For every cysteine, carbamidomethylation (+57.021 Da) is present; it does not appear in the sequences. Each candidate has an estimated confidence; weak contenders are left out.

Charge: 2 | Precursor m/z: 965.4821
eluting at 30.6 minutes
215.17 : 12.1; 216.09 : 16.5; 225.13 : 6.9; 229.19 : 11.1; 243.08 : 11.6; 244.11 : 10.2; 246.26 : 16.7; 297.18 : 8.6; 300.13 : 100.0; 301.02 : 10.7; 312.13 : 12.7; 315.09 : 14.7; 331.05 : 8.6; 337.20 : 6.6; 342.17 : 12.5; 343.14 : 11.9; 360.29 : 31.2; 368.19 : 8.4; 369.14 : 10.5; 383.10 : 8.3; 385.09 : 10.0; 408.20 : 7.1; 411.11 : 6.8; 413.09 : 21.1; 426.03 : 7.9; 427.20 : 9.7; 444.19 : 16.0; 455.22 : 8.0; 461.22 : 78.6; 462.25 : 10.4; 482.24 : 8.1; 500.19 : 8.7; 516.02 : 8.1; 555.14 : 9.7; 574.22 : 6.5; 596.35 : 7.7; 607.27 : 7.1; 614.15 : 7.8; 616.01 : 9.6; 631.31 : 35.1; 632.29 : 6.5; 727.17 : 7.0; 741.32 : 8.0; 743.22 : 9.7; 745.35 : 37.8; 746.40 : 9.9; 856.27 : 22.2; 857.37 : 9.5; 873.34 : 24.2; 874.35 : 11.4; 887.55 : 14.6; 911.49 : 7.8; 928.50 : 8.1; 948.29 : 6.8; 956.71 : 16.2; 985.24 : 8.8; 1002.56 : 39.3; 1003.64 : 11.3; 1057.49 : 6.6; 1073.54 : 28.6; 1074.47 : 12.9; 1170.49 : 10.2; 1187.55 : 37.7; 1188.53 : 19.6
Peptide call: AVELSNENAEQNGITNVK
Probability correct: 99%
Mods: none
Monoisotopic mass: 1928.9439 Da
Precursor error: +3.0 ppm
Explained intensity: 69%
Species: Bacillus subtilis
Observed mass: 1928.950 Da
Order not fixed by the main ion series: A1-E3, V17-K18
Fragment assignments:
215.17 : 12.1 n/a; 216.09 : 16.5 n/a; 225.13 : 6.9 n/a; 229.19 : 11.1 y(2)-NH3; 243.08 : 11.6 n/a; 244.11 : 10.2 n/a; 246.26 : 16.7 y(2); 297.18 : 8.6 n/a; 300.13 : 100.0 b(3); 301.02 : 10.7 n/a; 312.13 : 12.7 n/a; 315.09 : 14.7 n/a; 331.05 : 8.6 n/a; 337.20 : 6.6 n/a; 342.17 : 12.5 y(3)-H2O; 343.14 : 11.9 n/a; 360.29 : 31.2 y(3); 368.19 : 8.4 n/a; 369.14 : 10.5 n/a; 383.10 : 8.3 n/a; 385.09 : 10.0 n/a; 408.20 : 7.1 n/a; 411.11 : 6.8 n/a; 413.09 : 21.1 b(4); 426.03 : 7.9 n/a; 427.20 : 9.7 n/a; 444.19 : 16.0 y(4)-NH3; 455.22 : 8.0 n/a; 461.22 : 78.6 y(4); 462.25 : 10.4 y(4) isotope; 482.24 : 8.1 b(5)-H2O; 500.19 : 8.7 b(5); 516.02 : 8.1 n/a; 555.14 : 9.7 n/a; 574.22 : 6.5 y(5); 596.35 : 7.7 b(6)-H2O; 607.27 : 7.1 n/a; 614.15 : 7.8 b(6); 616.01 : 9.6 n/a; 631.31 : 35.1 y(6); 632.29 : 6.5 y(6) isotope; 727.17 : 7.0 n/a; 741.32 : 8.0 n/a; 743.22 : 9.7 b(7); 745.35 : 37.8 y(7); 746.40 : 9.9 y(7) isotope; 856.27 : 22.2 n/a; 857.37 : 9.5 b(8); 873.34 : 24.2 y(8); 874.35 : 11.4 y(8) isotope; 887.55 : 14.6 n/a; 911.49 : 7.8 b(9)-NH3; 928.50 : 8.1 b(9); 948.29 : 6.8 n/a; 956.71 : 16.2 p-H2O++; 985.24 : 8.8 n/a; 1002.56 : 39.3 y(9); 1003.64 : 11.3 y(9) isotope; 1057.49 : 6.6 b(10); 1073.54 : 28.6 y(10); 1074.47 : 12.9 y(10) isotope; 1170.49 : 10.2 y(11)-NH3; 1187.55 : 37.7 y(11); 1188.53 : 19.6 y(11) isotope

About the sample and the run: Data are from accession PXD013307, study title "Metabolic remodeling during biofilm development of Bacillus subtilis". Species sampled: Bacillus subtilis subsp. subtilis NCIB 3610 = ATCC 6051 = DSM 10. Conditions of this sample: strain: NCIB 3610; material: pellicle biofilm cells; time: 28 h. The proteins were cleaved with trypsin. MS2 fragmentation method: HCD. Fragments were measured at unit resolution, so match them within 0.5 m/z.